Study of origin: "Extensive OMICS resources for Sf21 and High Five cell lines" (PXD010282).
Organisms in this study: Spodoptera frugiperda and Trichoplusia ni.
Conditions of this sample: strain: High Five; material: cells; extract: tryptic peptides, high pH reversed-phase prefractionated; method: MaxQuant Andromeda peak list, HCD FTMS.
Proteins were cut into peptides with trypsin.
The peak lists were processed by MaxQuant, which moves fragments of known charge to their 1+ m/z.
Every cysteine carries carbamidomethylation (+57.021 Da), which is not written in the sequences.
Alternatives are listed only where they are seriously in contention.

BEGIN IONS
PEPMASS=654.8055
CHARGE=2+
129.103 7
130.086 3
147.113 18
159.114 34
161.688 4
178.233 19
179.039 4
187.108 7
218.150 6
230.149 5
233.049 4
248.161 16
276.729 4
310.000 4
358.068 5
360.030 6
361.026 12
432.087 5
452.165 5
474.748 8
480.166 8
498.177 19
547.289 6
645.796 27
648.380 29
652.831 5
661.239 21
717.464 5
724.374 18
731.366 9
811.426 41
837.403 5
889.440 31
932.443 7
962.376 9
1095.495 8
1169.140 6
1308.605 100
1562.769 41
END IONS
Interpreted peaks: 147.113 is y1; 248.161 is y2; 648.380 is y6; 811.426 is y7; 474.748 is y8^2; 498.177 is b4; 661.239 is b5; 962.376 is b8; 129.103 is y1-H2O; 130.086 is y1-NH3; 230.149 is y2-H2O; 480.166 is b4-H2O; 645.796 is parent-H2O^2; 1308.605 is parent
Assignment: ECAHYPGFVTK (confidence 99%)
Calculated monoisotopic mass: 1307.5969 Da
Backbone bonds with an ion: 6 of 10
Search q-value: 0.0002
Order not shown by the fragments: E1-A3, P6-F8